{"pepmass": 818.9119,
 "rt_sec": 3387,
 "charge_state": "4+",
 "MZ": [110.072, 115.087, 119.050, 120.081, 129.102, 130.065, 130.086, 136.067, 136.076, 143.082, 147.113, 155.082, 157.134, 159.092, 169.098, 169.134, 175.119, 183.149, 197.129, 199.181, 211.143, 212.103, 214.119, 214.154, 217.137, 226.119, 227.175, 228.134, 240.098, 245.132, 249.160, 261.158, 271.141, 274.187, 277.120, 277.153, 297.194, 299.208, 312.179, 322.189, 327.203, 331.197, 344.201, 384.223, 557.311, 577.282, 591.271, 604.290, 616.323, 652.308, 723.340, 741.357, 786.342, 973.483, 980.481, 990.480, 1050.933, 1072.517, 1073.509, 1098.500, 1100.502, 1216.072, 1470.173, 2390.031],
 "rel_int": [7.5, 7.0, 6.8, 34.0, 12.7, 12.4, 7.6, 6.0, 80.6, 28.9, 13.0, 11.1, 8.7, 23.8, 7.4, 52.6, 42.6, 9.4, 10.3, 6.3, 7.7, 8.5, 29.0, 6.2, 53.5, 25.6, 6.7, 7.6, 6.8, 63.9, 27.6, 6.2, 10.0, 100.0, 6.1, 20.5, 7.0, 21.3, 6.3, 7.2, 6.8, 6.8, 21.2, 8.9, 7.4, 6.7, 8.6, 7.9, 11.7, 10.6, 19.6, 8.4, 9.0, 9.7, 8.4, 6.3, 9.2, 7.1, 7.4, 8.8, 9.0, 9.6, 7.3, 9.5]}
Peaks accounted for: 110.072 imm H; 120.081 imm F; 159.092 imm W; 175.119 y1; 217.137 a2; 245.132 b2; 274.187 y2; 344.201 b3; 604.290 b5; 741.357 y6; 1072.517 y9
Sequences that fit:
#1 IMVMENVNKPQLWNIFNQVTMHSQDVR as its M+1 isotope [strong, 85%]
#2 another sequence or form [very weak, 15%]
Mods: none
Molecular formula: C143H227N41O41S3
Calculated mass: 3270.6100 Da
Organism: Homo sapiens
Measured neutral mass: 3271.618 Da (M+1 peak)
Stretches of unproven order: I1-M2, M4-E5, N6-Q18, V19-M21, H22-D25

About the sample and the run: Sample origin: Homo sapiens. The protease used was trypsin. The fragmentation method was HCD.